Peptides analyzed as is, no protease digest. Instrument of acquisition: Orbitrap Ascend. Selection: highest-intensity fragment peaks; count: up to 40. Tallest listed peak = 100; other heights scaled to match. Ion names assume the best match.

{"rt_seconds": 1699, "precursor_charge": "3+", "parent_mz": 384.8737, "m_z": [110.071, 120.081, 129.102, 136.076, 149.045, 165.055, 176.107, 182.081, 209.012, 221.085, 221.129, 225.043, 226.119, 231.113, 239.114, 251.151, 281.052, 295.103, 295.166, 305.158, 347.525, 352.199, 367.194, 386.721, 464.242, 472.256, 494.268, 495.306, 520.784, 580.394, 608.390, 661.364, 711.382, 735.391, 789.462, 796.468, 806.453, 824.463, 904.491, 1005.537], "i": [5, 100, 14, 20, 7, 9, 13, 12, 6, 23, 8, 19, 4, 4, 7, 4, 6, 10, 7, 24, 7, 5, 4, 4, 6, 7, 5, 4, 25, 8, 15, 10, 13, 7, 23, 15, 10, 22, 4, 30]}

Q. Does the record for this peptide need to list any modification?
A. No modifications to list.

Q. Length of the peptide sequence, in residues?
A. Residue count: 9.

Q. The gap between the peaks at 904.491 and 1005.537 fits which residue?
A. The two peaks differ by 101.046; this matches threonine (T), residue mass 101.048.

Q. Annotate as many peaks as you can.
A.
- y1 +Y, 182.081
- y2 +L, 295.166
- y5 +KTH, 661.364
- y6 +K, 789.462
- y7 +D, 904.491
- y8 +T, 1005.537
- y6-NH3++, 386.721
- y8-H2O++, 494.268
- b2-H2O, 231.113
- a2, 221.129
- internal TH, 239.114
- internal HL, 251.151
- internal THL, 352.199
- internal KKTH, 495.306
- imm(H), 110.071
- imm(F), 120.081
- imm(Y), 136.076

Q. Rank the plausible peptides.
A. FTDKKTHLY
Probability: 99%

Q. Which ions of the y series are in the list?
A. y1, y2, y5, y6, y7 and y8.